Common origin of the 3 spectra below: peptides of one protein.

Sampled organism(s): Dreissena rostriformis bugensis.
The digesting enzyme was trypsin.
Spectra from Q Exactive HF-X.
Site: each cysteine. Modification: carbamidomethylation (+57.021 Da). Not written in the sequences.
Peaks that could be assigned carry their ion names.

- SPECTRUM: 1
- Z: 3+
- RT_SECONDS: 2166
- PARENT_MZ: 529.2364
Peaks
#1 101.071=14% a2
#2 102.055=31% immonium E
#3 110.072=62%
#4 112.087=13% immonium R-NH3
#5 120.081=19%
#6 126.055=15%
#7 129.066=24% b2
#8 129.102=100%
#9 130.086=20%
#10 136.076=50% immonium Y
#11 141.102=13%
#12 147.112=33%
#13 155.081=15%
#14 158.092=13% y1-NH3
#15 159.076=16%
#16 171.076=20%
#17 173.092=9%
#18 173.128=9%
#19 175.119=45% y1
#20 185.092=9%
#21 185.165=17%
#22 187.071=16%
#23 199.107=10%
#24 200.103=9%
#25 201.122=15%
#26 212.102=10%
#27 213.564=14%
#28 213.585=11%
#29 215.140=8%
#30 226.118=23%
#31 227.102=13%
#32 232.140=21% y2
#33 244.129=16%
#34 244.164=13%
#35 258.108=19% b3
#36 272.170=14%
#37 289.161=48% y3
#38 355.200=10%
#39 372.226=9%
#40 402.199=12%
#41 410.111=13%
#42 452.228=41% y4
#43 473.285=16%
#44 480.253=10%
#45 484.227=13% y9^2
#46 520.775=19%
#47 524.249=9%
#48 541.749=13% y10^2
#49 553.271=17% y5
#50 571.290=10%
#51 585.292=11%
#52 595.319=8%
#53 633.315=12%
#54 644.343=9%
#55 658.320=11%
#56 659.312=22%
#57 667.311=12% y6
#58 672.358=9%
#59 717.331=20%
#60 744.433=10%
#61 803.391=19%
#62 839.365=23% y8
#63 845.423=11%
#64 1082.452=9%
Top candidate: AGEM(ox)VDKGDNTYGGR
Posterior probability: 99%
Next best: -

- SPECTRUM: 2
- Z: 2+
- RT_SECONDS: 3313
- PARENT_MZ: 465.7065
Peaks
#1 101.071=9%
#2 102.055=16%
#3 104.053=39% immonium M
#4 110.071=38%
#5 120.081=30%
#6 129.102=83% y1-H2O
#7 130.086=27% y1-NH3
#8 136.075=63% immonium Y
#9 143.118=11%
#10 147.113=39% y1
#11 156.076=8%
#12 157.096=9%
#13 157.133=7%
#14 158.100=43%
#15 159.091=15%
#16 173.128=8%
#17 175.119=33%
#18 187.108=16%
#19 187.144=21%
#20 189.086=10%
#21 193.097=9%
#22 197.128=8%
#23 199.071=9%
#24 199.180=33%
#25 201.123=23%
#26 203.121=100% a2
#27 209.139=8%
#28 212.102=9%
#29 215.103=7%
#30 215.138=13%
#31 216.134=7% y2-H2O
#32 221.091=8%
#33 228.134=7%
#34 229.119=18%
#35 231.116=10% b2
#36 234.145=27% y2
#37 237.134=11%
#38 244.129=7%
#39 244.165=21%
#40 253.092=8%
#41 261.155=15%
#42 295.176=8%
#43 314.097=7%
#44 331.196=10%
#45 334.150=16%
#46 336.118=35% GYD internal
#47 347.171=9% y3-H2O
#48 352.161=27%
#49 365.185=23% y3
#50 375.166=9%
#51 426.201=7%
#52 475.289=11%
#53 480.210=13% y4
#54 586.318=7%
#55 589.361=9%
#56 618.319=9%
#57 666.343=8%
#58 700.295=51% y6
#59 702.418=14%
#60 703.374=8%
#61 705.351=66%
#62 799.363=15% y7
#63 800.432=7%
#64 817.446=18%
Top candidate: MVGYDMSK
Posterior probability: 99%
Next best: -

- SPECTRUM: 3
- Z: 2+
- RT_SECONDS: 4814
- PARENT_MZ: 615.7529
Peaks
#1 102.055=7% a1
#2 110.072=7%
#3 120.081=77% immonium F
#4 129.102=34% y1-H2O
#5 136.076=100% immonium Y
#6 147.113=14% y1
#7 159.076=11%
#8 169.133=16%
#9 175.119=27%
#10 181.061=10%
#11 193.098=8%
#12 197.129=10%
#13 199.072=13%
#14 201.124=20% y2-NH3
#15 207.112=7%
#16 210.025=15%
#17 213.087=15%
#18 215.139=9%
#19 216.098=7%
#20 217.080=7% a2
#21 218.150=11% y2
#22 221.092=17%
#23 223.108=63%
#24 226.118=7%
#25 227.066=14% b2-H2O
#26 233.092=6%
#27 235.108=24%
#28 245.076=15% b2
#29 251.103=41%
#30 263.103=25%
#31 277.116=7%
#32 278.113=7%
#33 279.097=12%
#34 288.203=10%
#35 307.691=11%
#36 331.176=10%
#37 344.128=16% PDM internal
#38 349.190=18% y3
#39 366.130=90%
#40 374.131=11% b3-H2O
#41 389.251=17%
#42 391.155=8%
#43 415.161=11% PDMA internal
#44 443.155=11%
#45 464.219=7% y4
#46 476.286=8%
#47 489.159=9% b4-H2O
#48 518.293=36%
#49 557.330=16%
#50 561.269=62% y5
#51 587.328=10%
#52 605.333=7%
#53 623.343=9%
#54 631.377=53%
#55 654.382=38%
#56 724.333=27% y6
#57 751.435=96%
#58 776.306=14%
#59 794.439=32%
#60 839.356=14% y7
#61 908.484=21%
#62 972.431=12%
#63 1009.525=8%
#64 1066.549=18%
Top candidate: EDFDYPDMAK
Posterior probability: 99%
Next best: -

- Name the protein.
  Sterol carrier protein 2 (DPMN_105058, A0A9D4HAW7, Dreissena polymorpha).

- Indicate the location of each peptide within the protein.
  EDFDYPDMAK (22-31), MVGYDMSK (265-272), AGEMVDKGDNTYGGR (317-331).

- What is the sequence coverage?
  covered=33; length=532 residues; coverage=6%